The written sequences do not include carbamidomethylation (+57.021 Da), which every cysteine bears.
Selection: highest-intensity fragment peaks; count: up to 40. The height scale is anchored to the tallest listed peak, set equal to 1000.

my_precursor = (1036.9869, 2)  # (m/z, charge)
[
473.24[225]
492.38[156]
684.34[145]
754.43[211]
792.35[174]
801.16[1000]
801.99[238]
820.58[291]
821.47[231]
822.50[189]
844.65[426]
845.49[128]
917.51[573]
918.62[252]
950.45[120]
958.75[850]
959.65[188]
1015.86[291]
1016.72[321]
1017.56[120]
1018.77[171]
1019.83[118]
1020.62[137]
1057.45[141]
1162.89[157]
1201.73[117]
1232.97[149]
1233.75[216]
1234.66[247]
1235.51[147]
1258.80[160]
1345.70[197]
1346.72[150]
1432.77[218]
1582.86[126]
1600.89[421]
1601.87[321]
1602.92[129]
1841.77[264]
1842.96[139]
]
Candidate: (carb)-NDLSPASSGNAVYDFFIGR - more likely than not
Neutral mass: 2071.959 Da
Peak assignments: y(15) 2+ = 801.16, y(18) 2+ = 958.75, y(7) = 917.51, y(16) 2+ = 844.65, y(15) = 1600.89, y(8) = 1016.72, y(15) 13C = 1601.87, b(17) = 1841.77, y(7) 13C = 918.62, b(4) = 473.24, y(13) = 1432.77, y(6) = 754.43, y(12) = 1345.70, y(11) = 1258.80, y(4) = 492.38, y(12) 13C = 1346.72, b(11) = 1057.45, b(17) 13C = 1842.96, y(15)-H2O = 1582.86, y(8) 13C = 1017.56, y(10) = 1201.73

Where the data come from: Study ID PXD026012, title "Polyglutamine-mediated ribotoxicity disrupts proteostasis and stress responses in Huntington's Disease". Species in the dataset: Homo sapiens and Mus musculus. The study asks how polyglutamine-expanded huntingtin disrupts translation, leading to ribosome pausing, collisions and eIF5A depletion in Huntington's disease models. Proteomics was done on isolated polysomes, including RNase-digested polysomes, and on detergent-resistant aggregate fractions from HD mouse brain and cultured cells. Cleavage enzyme: trypsin. Fragment masses are of low resolution, good to about 0.5 m/z.